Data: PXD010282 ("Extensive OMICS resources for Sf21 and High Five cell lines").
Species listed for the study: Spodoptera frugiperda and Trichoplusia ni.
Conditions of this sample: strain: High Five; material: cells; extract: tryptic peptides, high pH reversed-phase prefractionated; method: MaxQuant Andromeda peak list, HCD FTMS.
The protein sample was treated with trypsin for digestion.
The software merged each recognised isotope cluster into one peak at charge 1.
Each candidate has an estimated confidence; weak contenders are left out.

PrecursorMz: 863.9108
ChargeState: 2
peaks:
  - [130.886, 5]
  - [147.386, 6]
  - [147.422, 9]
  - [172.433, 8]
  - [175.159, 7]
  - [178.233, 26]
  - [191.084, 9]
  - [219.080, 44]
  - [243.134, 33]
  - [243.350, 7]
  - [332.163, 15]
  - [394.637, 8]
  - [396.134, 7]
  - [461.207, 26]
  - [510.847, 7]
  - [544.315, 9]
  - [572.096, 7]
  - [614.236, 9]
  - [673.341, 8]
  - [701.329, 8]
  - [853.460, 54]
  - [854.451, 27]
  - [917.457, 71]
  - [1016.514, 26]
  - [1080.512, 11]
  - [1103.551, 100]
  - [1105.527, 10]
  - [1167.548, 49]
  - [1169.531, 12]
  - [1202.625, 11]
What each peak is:
a2: 191.08
b2: 219.08
b3: 332.16
b4: 461.21
y5: 544.32
y8: 917.46
y9-CH4SO: 1016.51
y9: 1080.51
y10-CH4SO: 1103.55
y10: 1167.55
y11-CH4SO: 1202.63
Candidate peptides:
1) SMLEVSYPM[Oxidation]ENGVVR	99%
Molecular formula: C73H119N19O25S2
Calculated mass: 1725.8066 Da
Precursor error: +0.3 ppm
Cleavages seen: 7 of 14
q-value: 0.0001
Order taken from the database: S1-M2, P8-E10, N11-R15